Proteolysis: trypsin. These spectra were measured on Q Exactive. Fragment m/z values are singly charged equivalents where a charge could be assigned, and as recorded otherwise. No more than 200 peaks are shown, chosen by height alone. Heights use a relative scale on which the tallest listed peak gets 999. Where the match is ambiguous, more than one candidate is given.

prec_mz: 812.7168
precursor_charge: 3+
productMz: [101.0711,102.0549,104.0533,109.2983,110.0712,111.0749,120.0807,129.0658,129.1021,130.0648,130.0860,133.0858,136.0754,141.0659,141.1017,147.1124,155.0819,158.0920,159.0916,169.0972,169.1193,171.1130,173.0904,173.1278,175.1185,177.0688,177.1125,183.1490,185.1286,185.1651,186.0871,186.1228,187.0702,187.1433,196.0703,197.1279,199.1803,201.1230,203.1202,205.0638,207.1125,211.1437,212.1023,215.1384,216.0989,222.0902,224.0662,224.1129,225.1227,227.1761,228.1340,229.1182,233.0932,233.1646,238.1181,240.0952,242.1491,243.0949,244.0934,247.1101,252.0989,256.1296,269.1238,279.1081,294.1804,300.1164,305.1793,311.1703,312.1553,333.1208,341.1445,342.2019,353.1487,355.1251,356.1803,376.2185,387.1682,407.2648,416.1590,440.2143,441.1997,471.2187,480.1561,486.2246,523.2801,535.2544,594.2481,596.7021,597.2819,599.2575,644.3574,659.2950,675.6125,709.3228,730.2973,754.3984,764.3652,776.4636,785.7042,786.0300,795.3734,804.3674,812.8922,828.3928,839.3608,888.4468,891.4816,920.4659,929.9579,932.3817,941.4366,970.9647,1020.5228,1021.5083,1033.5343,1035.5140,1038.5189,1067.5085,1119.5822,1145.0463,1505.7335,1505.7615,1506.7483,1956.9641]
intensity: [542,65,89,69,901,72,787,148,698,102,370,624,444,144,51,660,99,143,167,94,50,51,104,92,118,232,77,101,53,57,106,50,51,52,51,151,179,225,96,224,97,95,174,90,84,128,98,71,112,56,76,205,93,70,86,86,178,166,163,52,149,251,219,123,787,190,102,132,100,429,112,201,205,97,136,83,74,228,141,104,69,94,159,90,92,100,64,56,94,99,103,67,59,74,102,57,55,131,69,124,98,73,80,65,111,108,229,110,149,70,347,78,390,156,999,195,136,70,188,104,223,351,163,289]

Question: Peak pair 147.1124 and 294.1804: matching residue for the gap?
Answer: They sit 147.0680 apart, and that matches phenylalanine (F) (residue mass 147.0684).

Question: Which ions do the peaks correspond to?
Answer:
147.1124 y1
294.1804 y2
407.2648 y3
776.4636 y6
891.4816 y7
1020.5228 y8
1505.7615 y13
1956.9641 y17
1145.0463 y20++
205.0638 b2
333.1208 b3
480.1561 b4
129.1021 y1-H2O
130.0860 y1-NH3
920.4659 y16-H2O++
141.0659 b2-CH4SO
269.1238 b3-CH4SO
416.1590 b4-CH4SO
177.0688 a2
238.1181 int PGT-H2O
256.1296 int PGT
387.1682 int PGTM
101.0711 Q immonium
102.0549 E immonium
104.0533 M immonium
110.0712 H immonium
120.0807 F immonium
111.0749 H immonium M+1

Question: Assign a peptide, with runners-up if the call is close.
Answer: M[+15.9949]GQM[+15.9949]VTNHPGTMVEDQLQLFK (almost certain)